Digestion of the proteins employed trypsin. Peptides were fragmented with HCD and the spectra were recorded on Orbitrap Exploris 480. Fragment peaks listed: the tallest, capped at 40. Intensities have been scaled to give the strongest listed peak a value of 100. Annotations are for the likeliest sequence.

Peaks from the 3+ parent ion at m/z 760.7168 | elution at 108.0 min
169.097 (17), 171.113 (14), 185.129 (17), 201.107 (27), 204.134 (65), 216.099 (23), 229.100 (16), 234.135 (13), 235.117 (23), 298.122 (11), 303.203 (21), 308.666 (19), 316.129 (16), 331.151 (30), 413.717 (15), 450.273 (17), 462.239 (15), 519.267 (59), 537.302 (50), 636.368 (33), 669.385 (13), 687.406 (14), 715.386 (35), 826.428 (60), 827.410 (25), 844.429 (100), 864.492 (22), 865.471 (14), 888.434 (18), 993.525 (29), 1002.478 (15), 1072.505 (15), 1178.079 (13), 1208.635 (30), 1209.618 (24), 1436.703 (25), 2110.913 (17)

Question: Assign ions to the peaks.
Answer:
internal LG: 171.113
internal PM-CO: 201.107
y2: 204.134
internal SQ: 216.099
internal PM: 229.100
b2: 235.117
internal PMS-H2O: 298.122
y3: 303.203
b6++: 308.666
internal PMS: 316.129
b3-H2O: 331.151
b8-H2O++: 413.717
y4: 450.273
b4: 462.239
b5: 519.267
y5: 537.302
y6: 636.368
b7: 715.386
b8-H2O: 826.428
b8-NH3: 827.410
b8: 844.429
y8: 864.492
y9: 993.525
b10: 1072.505
y11: 1208.635
y13: 1436.703

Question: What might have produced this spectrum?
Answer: HPNLGPVEPMSQEDIVSFVGK
Certainty: 0.99

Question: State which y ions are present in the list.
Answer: y2, y3, y4, y5, y6, y8, y9, y11 and y13.

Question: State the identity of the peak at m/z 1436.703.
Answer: Ion: y13. m/z: 1436.703. Corresponds to the last 13 residues (PMSQEDIVSFVGK), charge 1+.

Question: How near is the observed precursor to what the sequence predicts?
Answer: The calculated value is m/z 760.7158, and the resulting error is +1.3 ppm.